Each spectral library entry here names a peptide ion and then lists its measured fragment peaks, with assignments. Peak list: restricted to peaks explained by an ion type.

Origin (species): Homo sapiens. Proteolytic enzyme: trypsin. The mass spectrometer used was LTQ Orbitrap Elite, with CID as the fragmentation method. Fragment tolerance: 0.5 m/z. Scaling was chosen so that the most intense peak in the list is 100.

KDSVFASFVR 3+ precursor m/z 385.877
175.2(7) y(1)+, 244.2(26) b(2)+, 289.2(100) b(5)++, 324.6(13) b(6)++, 368.2(15) b(7)++,
380.2(77) prec-H2O+++, 456.7(9) y(8)++, 559.4(9) b(5)-H2O+, 577.5(32) b(5)+, 578.4(12) b(5)+ M+1,
579.4(50) y(5)+, 580.4(9) y(5)+ M+1
Certainty: probable